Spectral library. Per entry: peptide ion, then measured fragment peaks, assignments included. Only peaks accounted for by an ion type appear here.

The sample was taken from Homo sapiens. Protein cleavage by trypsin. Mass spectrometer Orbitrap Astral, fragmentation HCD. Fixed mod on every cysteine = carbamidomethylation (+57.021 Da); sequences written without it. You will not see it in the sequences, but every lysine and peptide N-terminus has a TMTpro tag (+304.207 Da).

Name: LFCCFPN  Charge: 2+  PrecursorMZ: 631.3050
120.081|652 <Imm-F>
212.102|125 <y2-H2O>
213.086|195 <y2-NH3>
230.113|1000 <y2>
305.214|31 <cleaved tag>
377.181|27 <y3>
390.304|71 <a1>
418.299|434 <b1>
537.376|51 <a2>
565.366|334 <b2>
697.405|96 <a3>
707.387|195 <b3-H2O>
725.397|158 <b3>
857.434|128 <a4>
885.432|152 <b4>
1004.500|67 <a5>
1032.491|101 <b5>
Certainty: strong, 90%

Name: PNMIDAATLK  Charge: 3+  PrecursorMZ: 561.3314
145.097|26 <internal AT-CO>
159.076|24 <internal DA-CO>
173.091|35 <internal AT>
187.071|56 <internal DA>
229.117|202 <internal ID>
300.155|28 <internal IDA>
305.214|90 <cleaved tag>
359.742|44 <y4-H2O 2+>
360.157|42 <internal MID>
434.294|22 <y1-NH3>
451.319|806 <y1>
488.314|31 <a2>
516.309|828 <b2>
564.403|358 <y2>
619.355|118 <a3>
647.349|1000 <b3>
665.451|265 <y3>
718.479|62 <y4-H2O>
732.441|22 <a4>
736.486|49 <y4>
760.431|145 <b4>
789.519|39 <y5-H2O>
807.529|20 <y5>
875.460|308 <b5>
904.537|58 <y6-H2O>
922.556|39 <y6>
946.502|76 <b6>
1017.537|48 <b7>
1100.570|94 <b8-H2O>
Certainty: very strong, 99%